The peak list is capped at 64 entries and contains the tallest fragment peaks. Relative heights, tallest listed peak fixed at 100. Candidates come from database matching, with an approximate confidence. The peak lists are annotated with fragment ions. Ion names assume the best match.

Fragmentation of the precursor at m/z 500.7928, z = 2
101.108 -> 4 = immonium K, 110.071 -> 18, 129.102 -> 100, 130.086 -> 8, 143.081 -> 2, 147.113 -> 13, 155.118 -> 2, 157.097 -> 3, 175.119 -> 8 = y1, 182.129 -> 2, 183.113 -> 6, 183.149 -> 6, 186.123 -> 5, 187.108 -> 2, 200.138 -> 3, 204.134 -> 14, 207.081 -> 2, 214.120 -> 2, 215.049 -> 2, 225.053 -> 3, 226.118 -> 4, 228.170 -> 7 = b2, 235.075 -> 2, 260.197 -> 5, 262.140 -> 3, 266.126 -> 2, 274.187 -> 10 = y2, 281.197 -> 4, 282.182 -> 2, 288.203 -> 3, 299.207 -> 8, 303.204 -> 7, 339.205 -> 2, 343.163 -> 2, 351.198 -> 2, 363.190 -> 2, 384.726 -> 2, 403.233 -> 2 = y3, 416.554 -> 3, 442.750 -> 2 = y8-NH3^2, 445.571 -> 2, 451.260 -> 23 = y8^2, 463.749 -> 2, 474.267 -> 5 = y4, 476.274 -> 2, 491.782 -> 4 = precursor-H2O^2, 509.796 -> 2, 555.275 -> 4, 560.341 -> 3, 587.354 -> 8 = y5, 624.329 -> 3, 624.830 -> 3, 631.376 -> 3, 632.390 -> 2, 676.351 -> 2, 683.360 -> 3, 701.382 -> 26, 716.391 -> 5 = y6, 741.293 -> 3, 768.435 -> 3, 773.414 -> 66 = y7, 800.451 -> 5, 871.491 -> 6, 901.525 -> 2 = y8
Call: VKGEIAEVR
P(correct): 0.99
Mods: none; Calculated mass: 999.5713 Da; Precursor error: -0.2 ppm; Precursor neutral mass: 999.571 Da; Stretches of unproven order: none

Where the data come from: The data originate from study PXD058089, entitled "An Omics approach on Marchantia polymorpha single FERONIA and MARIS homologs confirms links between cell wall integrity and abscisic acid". The sample under study is from Marchantia polymorpha. The sample: run type: fraction series; material: thallus with rhizoids; pooled conditions: Tak-1, Tak-2, Mpfer-1, Mpmri-1; extract: strong cation exchange fractionation; fraction: SCX fraction 8. The digest was prepared with trypsin. Spectra were acquired by HCD fragmentation; the instrument was Q Exactive Plus.